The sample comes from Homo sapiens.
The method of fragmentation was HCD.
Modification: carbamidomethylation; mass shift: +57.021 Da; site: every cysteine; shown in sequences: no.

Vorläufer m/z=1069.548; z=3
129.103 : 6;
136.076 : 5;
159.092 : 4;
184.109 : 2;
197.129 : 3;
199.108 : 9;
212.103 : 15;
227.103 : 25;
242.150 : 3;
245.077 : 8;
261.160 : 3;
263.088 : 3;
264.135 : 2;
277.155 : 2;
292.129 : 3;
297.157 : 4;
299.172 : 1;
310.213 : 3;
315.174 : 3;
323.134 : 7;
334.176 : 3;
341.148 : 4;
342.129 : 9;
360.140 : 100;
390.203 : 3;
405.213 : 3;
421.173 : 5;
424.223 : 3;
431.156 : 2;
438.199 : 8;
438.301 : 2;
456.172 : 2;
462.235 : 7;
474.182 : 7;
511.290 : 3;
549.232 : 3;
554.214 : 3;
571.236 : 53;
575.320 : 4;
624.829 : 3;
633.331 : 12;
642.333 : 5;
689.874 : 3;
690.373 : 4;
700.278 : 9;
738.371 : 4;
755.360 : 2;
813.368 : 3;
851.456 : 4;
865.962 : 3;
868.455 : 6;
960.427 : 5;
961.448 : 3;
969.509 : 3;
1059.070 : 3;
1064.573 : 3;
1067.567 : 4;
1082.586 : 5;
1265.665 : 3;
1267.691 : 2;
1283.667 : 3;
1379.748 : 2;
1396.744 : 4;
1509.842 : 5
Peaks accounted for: y2 +ED at 263.088, y3 +P at 360.140, y4 +N at 474.182, y5 +P at 571.236, y6 +E at 700.278, y7 +L at 813.368, y8 +F at 960.427, b2 +ED at 245.077, b3 +W at 431.156, b7 at 868.455, b8 +T at 969.509, b9 +I at 1082.586, b11 +NS at 1283.667, b11++ at 642.333, b12 +I at 1396.744, b13 +I at 1509.842, b18++ at 1067.567, y3-H2O at 342.129, y4-H2O at 456.172, y5-NH3 at 554.214, b9-H2O at 1064.573, b11-H2O at 1265.665, b11-H2O++ at 633.331, b12-H2O++ at 689.874, b12-NH3++ at 690.373, int. PN-CO at 184.109, int. PV at 197.129, int. EP-CO at 199.108, int. PN at 212.103, int. EP at 227.103, int. LQ at 242.150, int. LF at 261.160, int. QY-CO at 264.135, int. IY at 277.155, int. QY at 292.129, int. GLQ at 299.172, int. PVL at 310.213, int. EPN-H2O at 323.134, int. IYG at 334.176, int. EPN at 341.148, int. FLE at 390.203, int. LQY at 405.213, int. YLF at 424.223, int. EPNP at 438.199, int. YGLQ at 462.235, immonium Y at 136.076, immonium W at 159.092
Match: EDWKPVLTINSIIYGLQYLFLEPNPED, 99%
Elemental formula: C151H224N32O45 | Theoretical neutral mass: 3205.6223 Da | Explained intensity: 87% | Residues whose order the peaks leave open: E1-D2, K4-L7, N10-S11, Y14-Y18, E26-D27